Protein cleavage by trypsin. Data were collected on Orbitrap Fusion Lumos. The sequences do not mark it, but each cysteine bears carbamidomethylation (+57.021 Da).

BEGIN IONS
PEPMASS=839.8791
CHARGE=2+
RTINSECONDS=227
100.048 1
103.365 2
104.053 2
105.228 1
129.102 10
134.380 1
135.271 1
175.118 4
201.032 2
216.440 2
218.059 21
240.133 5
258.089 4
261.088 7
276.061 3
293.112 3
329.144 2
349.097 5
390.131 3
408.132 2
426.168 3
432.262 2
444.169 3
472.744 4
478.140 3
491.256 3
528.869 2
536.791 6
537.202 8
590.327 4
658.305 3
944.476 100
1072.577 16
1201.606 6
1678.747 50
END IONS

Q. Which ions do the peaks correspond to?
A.
- y_1+, 175.118
- y_4+, 491.256
- y_5+, 590.327
- y_8+, 944.476
- y_8++, 472.744
- y_9+, 1072.577
- y_9++, 536.791
- y_10+, 1201.606
- b_2+, 218.059
- b_3+, 349.097
- b_4+, 478.140
- precursor+, 1678.747
- int(ME), 261.088
- int(MEE), 390.131
- imm. M, 104.053

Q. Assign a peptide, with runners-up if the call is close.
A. GCMEEKPQEVQTSR
Assignment confidence: firm, 99%
Other contenders: none

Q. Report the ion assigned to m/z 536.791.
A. At m/z 536.791: y_9++, corresponding to the last 9 residues (KPQEVQTSR), charge 2+.

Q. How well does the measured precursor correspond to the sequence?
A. From the calculated m/z, 839.8798, an error of -0.8 ppm follows.

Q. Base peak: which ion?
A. Ion y_8+ is the peak at m/z 944.476: the last 8 residues (PQEVQTSR), charge 1+.

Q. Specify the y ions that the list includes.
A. y1, y4, y5, y8, y9 and y10.